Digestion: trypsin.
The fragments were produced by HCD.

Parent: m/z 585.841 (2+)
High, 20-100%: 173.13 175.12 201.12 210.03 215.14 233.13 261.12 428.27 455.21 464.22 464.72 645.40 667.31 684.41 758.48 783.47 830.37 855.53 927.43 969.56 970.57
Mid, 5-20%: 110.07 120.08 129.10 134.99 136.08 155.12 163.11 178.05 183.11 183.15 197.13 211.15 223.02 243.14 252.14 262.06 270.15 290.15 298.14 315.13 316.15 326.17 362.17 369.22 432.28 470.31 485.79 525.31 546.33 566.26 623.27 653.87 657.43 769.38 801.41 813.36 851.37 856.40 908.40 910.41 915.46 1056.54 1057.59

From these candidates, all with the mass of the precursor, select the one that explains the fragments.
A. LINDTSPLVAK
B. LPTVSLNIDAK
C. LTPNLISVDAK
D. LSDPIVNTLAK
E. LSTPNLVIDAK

D, that is, LSDPIVNTLAK. b and y ions matched to peaks: 1 for A, 2 for B, 2 for C, 11 for D and 4 for E.

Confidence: 99%
Fragment matches:
855.53 → y8
645.40 → y6
428.27 → y8^2
970.57 → y9
173.13 → a2
758.48 → y7
201.12 → b2
1057.59 → y10
298.14 → b3-H2O
546.33 → y5
183.11 → b2-H2O
129.10 → y1-H2O
525.31 → PIVNT internal
485.79 → y9^2
316.15 → b3
326.17 → DPI internal
432.28 → y4